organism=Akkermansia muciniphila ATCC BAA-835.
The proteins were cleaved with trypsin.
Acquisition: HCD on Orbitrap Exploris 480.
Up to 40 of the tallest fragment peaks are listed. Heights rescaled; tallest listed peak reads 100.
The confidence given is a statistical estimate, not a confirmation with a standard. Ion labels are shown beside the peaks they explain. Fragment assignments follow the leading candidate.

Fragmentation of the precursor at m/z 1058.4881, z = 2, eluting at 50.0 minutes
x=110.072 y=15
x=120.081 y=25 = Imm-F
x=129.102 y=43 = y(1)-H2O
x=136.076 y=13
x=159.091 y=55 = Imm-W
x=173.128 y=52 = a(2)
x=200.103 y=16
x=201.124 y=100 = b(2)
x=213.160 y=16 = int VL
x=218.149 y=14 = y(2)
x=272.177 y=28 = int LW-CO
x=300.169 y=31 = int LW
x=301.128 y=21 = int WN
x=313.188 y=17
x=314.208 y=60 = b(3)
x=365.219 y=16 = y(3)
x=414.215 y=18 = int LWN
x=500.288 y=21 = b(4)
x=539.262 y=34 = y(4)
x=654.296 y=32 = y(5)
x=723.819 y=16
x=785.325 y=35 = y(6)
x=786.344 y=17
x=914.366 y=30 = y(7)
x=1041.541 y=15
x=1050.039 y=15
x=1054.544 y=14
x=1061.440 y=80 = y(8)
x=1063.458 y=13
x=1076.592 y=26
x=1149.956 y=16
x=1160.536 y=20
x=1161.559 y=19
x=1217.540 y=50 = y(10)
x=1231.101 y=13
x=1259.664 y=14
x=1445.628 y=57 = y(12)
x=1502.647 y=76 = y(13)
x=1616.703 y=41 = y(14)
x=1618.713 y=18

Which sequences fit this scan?
TVLWNGPMGVFEMDC(pam)FAK
Est. probability: 90%

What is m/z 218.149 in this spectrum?
Ion: y(2). m/z: 218.149. Corresponds to the last 2 residues (AK), charge 1+.

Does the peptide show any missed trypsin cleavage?
No site was missed.